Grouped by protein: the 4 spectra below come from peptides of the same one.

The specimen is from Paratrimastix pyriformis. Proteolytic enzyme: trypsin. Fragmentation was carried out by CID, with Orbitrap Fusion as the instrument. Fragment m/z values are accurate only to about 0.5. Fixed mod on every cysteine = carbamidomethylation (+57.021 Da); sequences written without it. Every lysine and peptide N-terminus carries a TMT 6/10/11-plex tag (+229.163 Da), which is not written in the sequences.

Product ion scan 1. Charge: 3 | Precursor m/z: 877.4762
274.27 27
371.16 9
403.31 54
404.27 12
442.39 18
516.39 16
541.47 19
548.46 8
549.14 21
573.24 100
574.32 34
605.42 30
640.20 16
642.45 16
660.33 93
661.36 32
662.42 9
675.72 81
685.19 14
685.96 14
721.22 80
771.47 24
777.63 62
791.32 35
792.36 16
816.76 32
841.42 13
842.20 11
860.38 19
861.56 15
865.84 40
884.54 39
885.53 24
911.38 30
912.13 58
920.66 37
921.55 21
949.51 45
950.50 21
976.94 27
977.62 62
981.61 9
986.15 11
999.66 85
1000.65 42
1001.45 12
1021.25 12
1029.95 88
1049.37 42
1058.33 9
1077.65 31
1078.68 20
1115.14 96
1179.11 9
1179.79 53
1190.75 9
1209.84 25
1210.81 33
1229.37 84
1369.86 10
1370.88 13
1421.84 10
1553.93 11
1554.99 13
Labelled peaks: {"y2": 274.27, "y3": 403.31, "y3 M+1": 404.27, "b2": 442.39, "y4": 516.39, "b3": 541.47, "y5": 573.24, "y5 M+1": 574.32, "b4": 642.45, "y6": 660.33, "y6 M+1": 661.36, "b11++": 721.22, "b5": 771.47, "b12++": 777.63, "y7": 791.32, "y7 M+1": 792.36, "y15++": 816.76, "b13++": 841.42, "y8-H2O": 860.38, "b6": 884.54, "b6 M+1": 885.53, "b15++": 920.66, "y9": 949.51, "y9 M+1": 950.50, "b16-H2O++": 976.94, "b7-H2O": 981.61, "b16++ or y18-H2O++": 986.15, "b7": 999.66, "b7 M+1": 1000.65, "b17++": 1029.95, "b18++": 1058.33, "y10": 1077.65, "b20++": 1179.11, "y11": 1190.75, "b9": 1209.84, "b10": 1369.86, "y13": 1421.84, "b12": 1553.93}
Proposed sequence: VIVTEIDPICALQASMSGLEVR - secure

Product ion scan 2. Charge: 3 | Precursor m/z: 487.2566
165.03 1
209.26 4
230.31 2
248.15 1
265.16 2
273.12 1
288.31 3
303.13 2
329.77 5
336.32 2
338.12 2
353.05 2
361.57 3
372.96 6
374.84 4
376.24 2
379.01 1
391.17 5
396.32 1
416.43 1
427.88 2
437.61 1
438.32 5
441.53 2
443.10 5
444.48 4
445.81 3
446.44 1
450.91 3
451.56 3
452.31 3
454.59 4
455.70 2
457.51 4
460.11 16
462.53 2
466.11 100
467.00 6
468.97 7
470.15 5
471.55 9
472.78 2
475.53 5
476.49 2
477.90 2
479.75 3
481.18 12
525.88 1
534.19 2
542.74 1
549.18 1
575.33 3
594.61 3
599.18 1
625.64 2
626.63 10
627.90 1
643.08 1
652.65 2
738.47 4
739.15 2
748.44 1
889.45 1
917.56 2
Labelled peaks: {"b3++": 288.31, "b2": 438.32, "b6-H2O++": 460.11, "precursor-H2O+++": 481.18, "b3": 575.33, "y4": 738.47}
Proposed sequence: AHHM(ox)SQM(ox)K - probable

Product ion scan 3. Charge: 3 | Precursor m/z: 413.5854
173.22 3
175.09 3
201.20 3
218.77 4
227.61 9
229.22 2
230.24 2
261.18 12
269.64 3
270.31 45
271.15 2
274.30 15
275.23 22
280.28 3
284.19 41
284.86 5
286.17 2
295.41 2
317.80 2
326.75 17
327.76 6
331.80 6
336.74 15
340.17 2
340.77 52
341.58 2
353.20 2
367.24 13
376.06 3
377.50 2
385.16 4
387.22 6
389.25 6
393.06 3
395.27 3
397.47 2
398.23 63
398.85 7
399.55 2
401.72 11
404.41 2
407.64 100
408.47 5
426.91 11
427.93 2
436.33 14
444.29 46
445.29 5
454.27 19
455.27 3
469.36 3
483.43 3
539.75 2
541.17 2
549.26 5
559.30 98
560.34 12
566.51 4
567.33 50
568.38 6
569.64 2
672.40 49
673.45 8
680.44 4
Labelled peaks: {"y1": 175.09, "b2++": 227.61, "y2": 274.30, "y5++": 280.28, "b3++": 284.19, "y6++": 336.74, "b4++": 340.77, "b1": 367.24, "y3": 387.22, "b5++": 398.23, "precursor-H2O+++": 407.64, "b6++": 426.91, "b2-H2O": 436.33, "y4": 444.29, "y4 M+1": 445.29, "b2": 454.27, "b2 M+1": 455.27, "b7++": 483.43, "y5": 559.30, "y5 M+1": 560.34, "b3": 567.33, "b3 M+1": 568.38, "y6": 672.40, "y6 M+1": 673.45, "b4": 680.44}
Proposed sequence: HSLLDGIVR - secure

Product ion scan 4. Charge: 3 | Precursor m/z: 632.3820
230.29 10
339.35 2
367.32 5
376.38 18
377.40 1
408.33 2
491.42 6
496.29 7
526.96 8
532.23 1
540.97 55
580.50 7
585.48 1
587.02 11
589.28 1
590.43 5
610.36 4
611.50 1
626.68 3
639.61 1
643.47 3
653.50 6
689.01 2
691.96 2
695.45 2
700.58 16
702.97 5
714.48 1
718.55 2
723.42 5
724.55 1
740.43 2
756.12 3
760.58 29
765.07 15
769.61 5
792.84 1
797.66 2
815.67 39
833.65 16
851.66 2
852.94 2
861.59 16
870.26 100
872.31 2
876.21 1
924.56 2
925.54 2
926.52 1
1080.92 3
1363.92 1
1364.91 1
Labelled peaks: {"b1": 367.32, "y1": 376.38, "y1 M+1": 377.40, "y2": 491.42, "b2": 496.29, "b5++": 540.97, "b6-H2O++": 580.50, "y6++": 587.02, "y3": 590.43, "b3": 610.36, "b3 M+1": 611.50, "precursor-H2O+++": 626.68, "y7++": 643.47, "b7++": 653.50, "y8++": 700.58, "b8++": 702.97, "b4": 723.42, "b4 M+1": 724.55, "y9-H2O++": 756.12, "b9++": 760.58, "y9++": 765.07, "y5": 815.67, "b5": 1080.92}
Proposed sequence: HENIKPQVDK - secure

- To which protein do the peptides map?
  Adenosylhomocysteinase (PAPYR_7721, A0ABQ8UEP3).

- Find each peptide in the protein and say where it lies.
  HSLLDGIVR (231-239), VIVTEIDPICALQASMSGLEVR (273-294), AHHMSQMK (318-325), HENIKPQVDK (353-362).

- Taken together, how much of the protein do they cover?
  49 of 466 residues (11%).